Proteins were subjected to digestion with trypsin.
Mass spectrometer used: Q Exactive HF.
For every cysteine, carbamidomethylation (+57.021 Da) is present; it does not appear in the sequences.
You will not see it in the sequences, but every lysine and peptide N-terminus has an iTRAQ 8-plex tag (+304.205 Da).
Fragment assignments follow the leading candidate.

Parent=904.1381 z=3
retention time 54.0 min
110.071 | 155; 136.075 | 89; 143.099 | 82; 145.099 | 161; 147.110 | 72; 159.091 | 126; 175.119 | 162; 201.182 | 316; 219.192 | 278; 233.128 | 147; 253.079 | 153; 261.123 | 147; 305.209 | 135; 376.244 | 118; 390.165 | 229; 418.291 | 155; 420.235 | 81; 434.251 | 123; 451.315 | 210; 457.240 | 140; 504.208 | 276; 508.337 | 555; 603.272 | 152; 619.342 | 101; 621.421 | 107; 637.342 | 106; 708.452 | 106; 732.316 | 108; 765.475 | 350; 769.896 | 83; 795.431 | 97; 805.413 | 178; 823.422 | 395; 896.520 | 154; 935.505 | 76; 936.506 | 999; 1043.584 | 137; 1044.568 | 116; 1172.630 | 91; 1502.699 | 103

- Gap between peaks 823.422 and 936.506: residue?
  The observed gap, 113.084, agrees with the residue mass of leucine or isoleucine (L/I), 113.084.

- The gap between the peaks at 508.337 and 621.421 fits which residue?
  The distance between the peaks is 113.084, which fits the residue mass of leucine or isoleucine (L/I), 113.084.

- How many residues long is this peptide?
  Length: 19 residues.

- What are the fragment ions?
  451.315: y1 +K | 508.337: y2 +G | 621.421: y3 +L | 708.452: y4 +S | 765.475: y5 +G | 896.520: y6 +M | 1043.584: y7 +F | 1172.630: y8 +E | 376.244: b1 +A | 637.342: b4 +SSS | 823.422: b5 +W | 936.506: b6 +I | 805.413: b5-H2O | 795.431: a5 | 233.128: internal PY-CO | 261.123: internal PY | 390.165: internal PYE | 504.208: internal PYEN | 603.272: internal PYENV | 732.316: internal PYENVE | 136.075: imm Y | 159.091: imm W | 305.209: tag ion

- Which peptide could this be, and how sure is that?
  ASSSWIPYENVEFMGSLGK
How sure: very high
Competing matches: -

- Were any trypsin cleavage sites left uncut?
  No site was missed.

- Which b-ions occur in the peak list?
  b1, b4, b5 and b6.

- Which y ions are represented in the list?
  y1, y2, y3, y4, y5, y6, y7 and y8.